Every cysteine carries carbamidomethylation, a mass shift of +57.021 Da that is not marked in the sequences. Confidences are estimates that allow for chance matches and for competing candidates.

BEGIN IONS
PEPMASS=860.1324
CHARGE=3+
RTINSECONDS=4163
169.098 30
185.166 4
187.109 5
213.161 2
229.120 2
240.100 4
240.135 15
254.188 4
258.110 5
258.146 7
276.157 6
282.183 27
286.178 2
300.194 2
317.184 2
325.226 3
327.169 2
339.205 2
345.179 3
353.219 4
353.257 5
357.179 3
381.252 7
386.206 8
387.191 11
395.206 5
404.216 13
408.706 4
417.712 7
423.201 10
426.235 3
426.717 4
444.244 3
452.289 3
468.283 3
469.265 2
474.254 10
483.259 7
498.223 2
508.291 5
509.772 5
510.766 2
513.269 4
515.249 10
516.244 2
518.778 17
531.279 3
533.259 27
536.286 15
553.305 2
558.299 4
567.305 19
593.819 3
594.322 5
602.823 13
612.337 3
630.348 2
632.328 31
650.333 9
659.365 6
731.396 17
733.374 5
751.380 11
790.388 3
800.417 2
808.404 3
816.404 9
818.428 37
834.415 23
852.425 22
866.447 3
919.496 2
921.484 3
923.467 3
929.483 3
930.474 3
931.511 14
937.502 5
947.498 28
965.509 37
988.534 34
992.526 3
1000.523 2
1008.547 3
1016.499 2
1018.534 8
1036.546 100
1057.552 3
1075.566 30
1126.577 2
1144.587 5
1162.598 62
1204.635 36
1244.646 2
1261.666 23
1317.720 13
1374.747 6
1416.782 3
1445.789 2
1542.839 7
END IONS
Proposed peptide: AVDHINTTIAPALVSSGLSVVEQEK
Reliability: very high
Modified residues: none
Theoretical neutral mass: 2577.3650 Da
Bond coverage: 20 of 24
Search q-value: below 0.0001
Protein match: phosphopyruvate hydratase (ENO2, A0A6J2D4R7)
Measured neutral mass: 2577.375 Da
Labelled peaks: 1036.546 (b10+) | 1162.598 (y11+) | 818.428 (y7+) | 965.509 (b9+) | 1204.635 (b12+) | 988.534 (y9+) | 632.328 (y5+) | 1075.566 (y10+) | 169.098 (int(AP)) | 947.498 (b9-H2O+) | 282.183 (int(IAP)) | 533.259 (y4+) | 834.415 (b8-H2O+) | 1261.666 (y12+) | 852.425 (b8+) | 567.305 (b11++) | 731.396 (y6+) | 518.778 (b10++) | 536.286 (b5+) | 240.135 (int(APA)) | 931.511 (y8+) | 1317.720 (b13+) | 404.216 (y3+) | 602.823 (b12++) | 751.380 (b7+) | 387.191 (y3-NH3+) | 515.249 (y4-H2O+) | 474.254 (b9-H2O++) | 423.201 (b4+) | 650.333 (b6+) | 386.206 (y3-H2O+) | 1018.534 (b10-H2O+) | 483.259 (b9++) | 1542.839 (y15+) | 258.146 (a3+) | 417.712 (b8-H2O++) | 381.252 (int(PALV)) | 659.365 (b13++) | 276.157 (y2+) | 1374.747 (y13+) | 1144.587 (y11-H2O+) | 508.291 (a5+) | 509.772 (b10-H2O++) | 187.109 (int(VS)) | 258.110 (int(EQ)) | 395.206 (a4+) | 558.299 (b11-H2O++) | 353.219 (int(IAPA)) | 240.100 (int(EQ-H2O)) | 426.717 (b8++) | 185.166 (int(LV-CO)) | 1416.782 (b14+) | 593.819 (b12-H2O++) | 468.283 (int(PALVS)) | 357.179 (int(VEQ)) | 1008.547 (a10+) | 1057.552 (y10-H2O+) | 345.179 (int(SSGL)) | 229.120 (int(VE)) | 300.194 (int(LVS)) | 1445.789 (y14+) | 286.178 (int(TIA)) | 213.161 (int(LV)) | 1244.646 (y12-NH3+) | 800.417 (y7-H2O+)

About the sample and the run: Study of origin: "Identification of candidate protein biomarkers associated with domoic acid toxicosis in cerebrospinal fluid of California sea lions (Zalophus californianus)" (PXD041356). The sample was prepared from Zalophus californianus. Recorded for this sample: material: cerebrospinal fluid; setting: stranded animals in rehabilitation, collected post-mortem. enzyme=trypsin. The mass spectrometer was Orbitrap Fusion Lumos.